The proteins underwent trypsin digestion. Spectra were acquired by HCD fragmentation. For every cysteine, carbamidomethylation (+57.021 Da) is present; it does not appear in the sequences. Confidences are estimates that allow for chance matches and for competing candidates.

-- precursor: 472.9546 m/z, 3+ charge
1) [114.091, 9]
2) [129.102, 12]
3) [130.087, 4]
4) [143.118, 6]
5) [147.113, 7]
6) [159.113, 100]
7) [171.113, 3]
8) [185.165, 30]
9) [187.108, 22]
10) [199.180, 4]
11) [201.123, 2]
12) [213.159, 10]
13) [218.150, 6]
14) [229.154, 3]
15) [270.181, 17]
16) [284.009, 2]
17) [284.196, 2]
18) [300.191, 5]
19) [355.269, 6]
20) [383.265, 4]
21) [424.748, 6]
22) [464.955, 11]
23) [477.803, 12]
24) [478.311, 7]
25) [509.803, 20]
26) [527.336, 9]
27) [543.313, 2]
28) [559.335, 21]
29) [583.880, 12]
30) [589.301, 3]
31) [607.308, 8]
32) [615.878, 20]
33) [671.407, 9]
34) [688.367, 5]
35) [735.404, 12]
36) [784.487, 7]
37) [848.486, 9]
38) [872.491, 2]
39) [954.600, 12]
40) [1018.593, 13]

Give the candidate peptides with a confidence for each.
{"SVIVGLIKEM(+15.99)IAK": "99%"}

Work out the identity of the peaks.
y1-H2O 129.102; y1-NH3 130.087; internal-GL-CO 143.118; y1 147.113; a2 159.113; internal-GL 171.113; internal-VI-CO 185.165; b2 187.108; y2-NH3 201.123; internal-VI 213.159; y2 218.150; internal-IVG 270.181; internal-GLI 284.196; b3 300.191; internal-LIK 355.269; internal-IVGL 383.265; y7++ 424.748; y9-CH4SO++ 477.803; y9++ 509.803; y10-CH4SO++ 527.336; y5-CH4SO 543.313; y10++ 559.335; y11-CH4SO++ 583.880; y5-H2O 589.301; y5 607.308; y11++ 615.878; y6-CH4SO 671.407; y6 735.404; y7-CH4SO 784.487; y7 848.486; y9-CH4SO 954.600; y9 1018.593